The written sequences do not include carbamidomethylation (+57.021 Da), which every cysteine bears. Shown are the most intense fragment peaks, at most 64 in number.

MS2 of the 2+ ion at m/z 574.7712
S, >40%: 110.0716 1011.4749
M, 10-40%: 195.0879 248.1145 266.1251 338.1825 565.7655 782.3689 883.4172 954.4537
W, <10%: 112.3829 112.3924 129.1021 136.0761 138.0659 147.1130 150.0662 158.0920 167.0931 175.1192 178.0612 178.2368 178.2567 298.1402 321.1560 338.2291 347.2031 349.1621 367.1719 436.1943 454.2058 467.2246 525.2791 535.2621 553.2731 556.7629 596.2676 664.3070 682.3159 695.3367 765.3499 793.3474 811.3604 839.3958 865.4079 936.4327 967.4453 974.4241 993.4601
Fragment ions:
- y1 +R, 175.1192
- y2 +Y, 338.1825
- y3 +E, 467.2246
- y4 +E, 596.2676
- y5 +V, 695.3367
- y6 +S, 782.3689
- y7 +T, 883.4172
- y8 +A, 954.4537
- y9 +G, 1011.4749
- b2 +HG, 195.0879
- b3 +A, 266.1251
- b4 +T, 367.1719
- b5 +S, 454.2058
- b6 +V, 553.2731
- b7 +E, 682.3159
- b8 +E, 811.3604
- b9 +Y, 974.4241
- y1-NH3, 158.0920
- y2-NH3, 321.1560
- y7-H2O, 865.4079
- y9-H2O, 993.4601
- b3-H2O, 248.1145
- b4-H2O, 349.1621
- b5-H2O, 436.1943
- b6-H2O, 535.2621
- b7-H2O, 664.3070
- b8-H2O, 793.3474
- a2, 167.0931
- a6, 525.2791
- precursor-H2O++, 565.7655
- imm. H, 110.0716
- imm. Y, 136.0761
Top candidate: HGATSVEEYR
Estimated confidence: 0.99
Next best: nothing close
PTMs: none; Elemental formula: C48H73N15O18; Calculated mass: 1147.5258 Da; Mass error: +1.8 ppm; Intensity explained: 94%; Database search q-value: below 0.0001; Precursor neutral mass: 1147.528 Da; Residues the ladder does not order: none

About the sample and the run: Sample origin: Moorella thermoacetica ATCC 39073. Conditions of this sample: strain: ATCC 39073. Proteins were digested with trypsin. For these measurements the instrument was Orbitrap Fusion Lumos and fragmentation was done by HCD.